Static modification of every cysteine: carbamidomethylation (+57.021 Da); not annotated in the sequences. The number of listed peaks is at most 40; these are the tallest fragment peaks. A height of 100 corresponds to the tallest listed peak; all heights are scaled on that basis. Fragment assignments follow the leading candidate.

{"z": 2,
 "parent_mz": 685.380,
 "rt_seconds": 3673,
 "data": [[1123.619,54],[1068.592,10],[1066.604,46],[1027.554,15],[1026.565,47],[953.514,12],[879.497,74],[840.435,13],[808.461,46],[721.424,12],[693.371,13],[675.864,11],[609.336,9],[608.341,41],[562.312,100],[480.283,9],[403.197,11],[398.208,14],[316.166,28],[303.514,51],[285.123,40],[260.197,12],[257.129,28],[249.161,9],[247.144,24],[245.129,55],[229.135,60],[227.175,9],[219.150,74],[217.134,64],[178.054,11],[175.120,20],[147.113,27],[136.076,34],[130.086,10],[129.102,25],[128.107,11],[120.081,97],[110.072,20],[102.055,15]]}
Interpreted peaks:
120.081	imm F
129.102	y1-H2O
130.086	y1-NH3
136.076	imm Y
147.113	y1
217.134	internal FP-CO
219.150	a2
229.135	b2-H2O
245.129	internal FP
247.144	b2
260.197	y2
316.166	internal PFA
403.197	internal PFAS
480.283	y4
562.312	b5
608.341	y6
721.424	y7
808.461	y8
879.497	y9
1026.565	y10
1123.619	y11
Sequence: VFPFASLGAGYLK (secure, 99%)
Formula: C68H100N14O16; Bond coverage: 9 of 12; Residues whose order the peaks leave open: V1-F2, G8-A9, G10-Y11

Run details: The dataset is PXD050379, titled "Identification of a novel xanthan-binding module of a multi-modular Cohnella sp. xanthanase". Species sampled: Cohnella sp. A xanthan-degrading Cohnella sp. isolate from spoiled food thickener was grown on LB, glucose mineral medium or xanthan mineral medium. Culture supernatant secretomes (three biological replicates per medium) were compared by label-free proteomics to find xanthan-induced enzymes, leading to the xanthanase CspXan9 and its novel CBM66 xanthan-binding module. Experimental condition: strain: 56 VKM B-36720; genome: JAZDQE000000000; material: culture supernatant (secretome); extract: in-gel tryptic digest. Cleavage enzyme: trypsin. The instrument was Q Exactive HF, and the fragmentation method was HCD.